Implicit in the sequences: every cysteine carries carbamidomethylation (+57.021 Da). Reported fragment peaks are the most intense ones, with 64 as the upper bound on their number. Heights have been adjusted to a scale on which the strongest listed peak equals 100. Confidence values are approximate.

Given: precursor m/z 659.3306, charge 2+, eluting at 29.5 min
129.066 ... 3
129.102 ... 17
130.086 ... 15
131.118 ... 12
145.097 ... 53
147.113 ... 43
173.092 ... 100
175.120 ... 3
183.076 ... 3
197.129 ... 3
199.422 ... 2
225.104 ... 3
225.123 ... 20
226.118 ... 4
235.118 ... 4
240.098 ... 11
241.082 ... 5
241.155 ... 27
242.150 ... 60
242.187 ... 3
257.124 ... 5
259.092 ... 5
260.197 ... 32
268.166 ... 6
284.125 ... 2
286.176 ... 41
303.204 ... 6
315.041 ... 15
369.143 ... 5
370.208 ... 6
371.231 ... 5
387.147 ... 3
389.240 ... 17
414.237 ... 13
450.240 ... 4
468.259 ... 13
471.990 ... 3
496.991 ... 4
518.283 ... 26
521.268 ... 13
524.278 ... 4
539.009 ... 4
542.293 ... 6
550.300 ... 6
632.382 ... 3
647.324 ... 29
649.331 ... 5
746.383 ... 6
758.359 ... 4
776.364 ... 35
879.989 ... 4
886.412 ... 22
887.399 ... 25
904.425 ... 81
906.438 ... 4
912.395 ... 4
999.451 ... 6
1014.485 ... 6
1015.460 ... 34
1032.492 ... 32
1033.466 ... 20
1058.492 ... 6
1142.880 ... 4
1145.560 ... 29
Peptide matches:
* TALQQQ(deam)EEEIK - 0.99
Modified residues: deamidation on Q6
Formula: C55H92N14O23
Theoretical neutral mass: 1316.6460 Da
Error: +0.5 ppm
Bonds covered: 9 of 10
Peak assignments: 147.113 y1; 260.197 y2; 389.240 y3; 518.283 y4; 647.324 y5; 776.364 y6; 904.425 y7; 1032.492 y8; 1145.560 y9; 173.092 b2; 286.176 b3; 414.237 b4; 542.293 b5; 129.102 y1-18; 130.086 y1-17; 242.187 y2-18; 371.231 y3-18; 758.359 y6-18; 886.412 y7-18; 887.399 y7-17; 1015.460 y8-17; 268.166 b3-18; 524.278 b5-18; 912.395 b8-17; 145.097 a2; 241.082 internal-Q(deam)E-18; 242.150 internal-LQ; 257.124 internal-QQ; 259.092 internal-Q(deam)E; 370.208 internal-LQQ

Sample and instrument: Sample origin: Homo sapiens. The digesting enzyme was trypsin. The method of fragmentation was HCD.